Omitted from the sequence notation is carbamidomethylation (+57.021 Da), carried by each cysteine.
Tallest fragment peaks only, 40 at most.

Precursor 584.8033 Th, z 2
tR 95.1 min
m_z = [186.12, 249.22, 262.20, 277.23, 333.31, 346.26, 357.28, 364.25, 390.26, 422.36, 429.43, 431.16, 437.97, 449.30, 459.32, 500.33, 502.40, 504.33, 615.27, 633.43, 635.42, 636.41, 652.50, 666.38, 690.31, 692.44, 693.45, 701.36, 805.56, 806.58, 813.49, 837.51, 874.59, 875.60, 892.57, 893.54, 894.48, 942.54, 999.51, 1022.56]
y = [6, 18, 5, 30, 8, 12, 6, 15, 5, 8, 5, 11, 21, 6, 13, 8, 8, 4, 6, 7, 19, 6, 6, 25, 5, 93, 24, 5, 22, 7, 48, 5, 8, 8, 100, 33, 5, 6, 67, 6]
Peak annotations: a2 at 249.22 | b2 at 277.23 | b3-H2O at 346.26 | b3 at 364.25 | y3 at 422.36 | y8-H2O++ at 437.97 | a4 at 449.30 | b4-H2O at 459.32 | y9-H2O++ at 502.40 | b6-H2O at 615.27 | b6 at 633.43 | y5 at 635.42 | y5 13C at 636.41 | y6 at 692.44 | y6 13C at 693.45 | y7 at 805.56 | y7 13C at 806.58 | y8-H2O at 874.59 | y8 at 892.57 | y8 13C at 893.54 | b8 at 894.48 | b9 at 1022.56
Proposed peptide: FESLGVNFQK (secure, 99%)
Mods: none | Theoretical neutral mass: 1167.5924 Da | Backbone bonds with an ion: 8 of 9 | From protein: Lactoylglutathione lyase (gloA, Q6MJD2) | Taxon: Bdellovibrio bacteriovorus | Neutral mass: 1167.592 Da | Order not fixed by the main ion series: F1-E2

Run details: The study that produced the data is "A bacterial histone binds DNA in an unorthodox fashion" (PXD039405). Experimental condition: organism: Bdellovibrio bacteriovorus; material: cells; extract: sucrose gradient top fraction (soluble cytosolic proteins); method: LTQ Orbitrap Velos, CID, 120 min stepped gradient. Digestion of the proteins employed trypsin. MS/MS fragmentation: CID. Fragment masses are of low resolution, good to about 0.5 m/z.